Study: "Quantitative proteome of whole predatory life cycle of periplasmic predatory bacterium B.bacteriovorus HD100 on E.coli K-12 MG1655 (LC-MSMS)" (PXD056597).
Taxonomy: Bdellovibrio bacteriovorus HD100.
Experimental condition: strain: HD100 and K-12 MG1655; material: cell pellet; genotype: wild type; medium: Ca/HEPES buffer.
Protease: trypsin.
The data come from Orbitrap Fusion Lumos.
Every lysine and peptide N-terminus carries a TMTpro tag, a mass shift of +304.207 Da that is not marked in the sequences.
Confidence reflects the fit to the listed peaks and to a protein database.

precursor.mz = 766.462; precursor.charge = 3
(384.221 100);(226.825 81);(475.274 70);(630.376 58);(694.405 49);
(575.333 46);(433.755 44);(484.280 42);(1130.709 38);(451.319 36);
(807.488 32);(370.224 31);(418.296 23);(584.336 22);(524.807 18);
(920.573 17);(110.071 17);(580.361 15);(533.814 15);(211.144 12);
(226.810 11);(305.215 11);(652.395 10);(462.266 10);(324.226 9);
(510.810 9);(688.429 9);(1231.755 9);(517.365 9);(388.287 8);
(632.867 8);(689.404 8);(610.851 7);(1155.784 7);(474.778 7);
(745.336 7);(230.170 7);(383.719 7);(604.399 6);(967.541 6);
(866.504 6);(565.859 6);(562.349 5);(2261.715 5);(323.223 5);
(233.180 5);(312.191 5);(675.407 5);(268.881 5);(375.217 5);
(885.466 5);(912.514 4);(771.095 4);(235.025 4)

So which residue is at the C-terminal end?
K, lysine.

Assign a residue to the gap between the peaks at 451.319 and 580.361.
Delta = 129.042; match: glutamate (E) (residue mass 129.043).

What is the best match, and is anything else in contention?
IPDHVTVTPIIINEK
Certainty: 0.99
Alternative assignments: none

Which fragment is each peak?
110.071 → imm(H)
211.144 → PI internal
305.215 → tag ion
312.191 → TPI internal
324.226 → PII internal
375.217 → b4-H2O++
384.221 → b4++
418.296 → b1
433.755 → b5++
451.319 → y1
475.274 → b6-H2O++
484.280 → b6++
524.807 → b7-H2O++
533.814 → b7++
562.349 → y2-H2O
565.859 → y7++
575.333 → b8-H2O++
580.361 → y2
584.336 → b8++
630.376 → b3
632.867 → b9++
689.404 → b10++
694.405 → y3
807.488 → y4
866.504 → b5
920.573 → y5
1130.709 → y7
1231.755 → y8

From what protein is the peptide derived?
Uncharacterized protein (Bd1937, Q6MLR9), residues 493 to 507.